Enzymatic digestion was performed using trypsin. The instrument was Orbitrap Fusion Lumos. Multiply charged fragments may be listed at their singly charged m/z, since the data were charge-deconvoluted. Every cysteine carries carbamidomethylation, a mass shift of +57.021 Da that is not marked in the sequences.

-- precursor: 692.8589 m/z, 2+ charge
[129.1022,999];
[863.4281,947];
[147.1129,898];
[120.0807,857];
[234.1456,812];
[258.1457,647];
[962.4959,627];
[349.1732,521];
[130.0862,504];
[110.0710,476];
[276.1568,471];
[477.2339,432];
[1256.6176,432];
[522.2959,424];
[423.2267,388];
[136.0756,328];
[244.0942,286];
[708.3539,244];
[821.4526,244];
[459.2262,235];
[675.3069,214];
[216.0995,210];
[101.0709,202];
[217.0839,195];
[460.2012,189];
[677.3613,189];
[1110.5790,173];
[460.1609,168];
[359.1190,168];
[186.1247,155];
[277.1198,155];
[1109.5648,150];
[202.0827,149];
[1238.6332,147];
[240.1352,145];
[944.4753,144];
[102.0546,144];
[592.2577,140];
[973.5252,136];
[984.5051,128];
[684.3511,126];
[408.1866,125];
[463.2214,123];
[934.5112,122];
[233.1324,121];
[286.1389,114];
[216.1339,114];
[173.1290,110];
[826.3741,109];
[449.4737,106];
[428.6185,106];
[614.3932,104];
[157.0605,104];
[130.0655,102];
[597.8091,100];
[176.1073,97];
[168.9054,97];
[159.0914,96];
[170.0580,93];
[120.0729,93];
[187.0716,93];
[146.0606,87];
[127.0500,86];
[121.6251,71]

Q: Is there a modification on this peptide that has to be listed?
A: No modification to report.

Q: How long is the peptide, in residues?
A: Length: 12 residues.

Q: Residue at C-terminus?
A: K (lysine).

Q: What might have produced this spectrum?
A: KGTNYLADVFEK
Conf.: 0.99

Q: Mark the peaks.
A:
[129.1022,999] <y1-H2O>;
[863.4281,947] <b8>;
[147.1129,898] <y1>;
[120.0807,857] <imm. F>;
[234.1456,812] <?>;
[258.1457,647] <y2-H2O>;
[962.4959,627] <b9>;
[349.1732,521] <?>;
[130.0862,504] <y1-NH3>;
[110.0710,476] <?>;
[276.1568,471] <y2>;
[477.2339,432] <?>;
[1256.6176,432] <y11>;
[522.2959,424] <y4>;
[423.2267,388] <y3>;
[136.0756,328] <imm. Y>;
[244.0942,286] <?>;
[708.3539,244] <y6>;
[821.4526,244] <y7>;
[459.2262,235] <?>;
[675.3069,214] <?>;
[216.0995,210] <int TN>;
[101.0709,202] <?>;
[217.0839,195] <?>;
[460.2012,189] <?>;
[677.3613,189] <b6>;
[1110.5790,173] <?>;
[460.1609,168] <?>;
[359.1190,168] <?>;
[186.1247,155] <b2>;
[277.1198,155] <int FE>;
[1109.5648,150] <b10>;
[202.0827,149] <?>;
[1238.6332,147] <?>;
[240.1352,145] <?>;
[944.4753,144] <b9-H2O>;
[102.0546,144] <imm. E>;
[592.2577,140] <?>;
[973.5252,136] <?>;
[984.5051,128] <y8>;
[684.3511,126] <prec-NH3²⁺>;
[408.1866,125] <?>;
[463.2214,123] <int YLAD>;
[934.5112,122] <?>;
[233.1324,121] <?>;
[286.1389,114] <int ADV>;
[216.1339,114] <?>;
[173.1290,110] <?>;
[826.3741,109] <?>;
[449.4737,106] <?>;
[428.6185,106] <?>;
[614.3932,104] <?>;
[157.0605,104] <?>;
[130.0655,102] <?>;
[597.8091,100] <?>;
[176.1073,97] <?>;
[168.9054,97] <?>;
[159.0914,96] <?>;
[170.0580,93] <?>;
[120.0729,93] <?>;
[187.0716,93] <int AD>;
[146.0606,87] <?>;
[127.0500,86] <?>;
[121.6251,71] <?>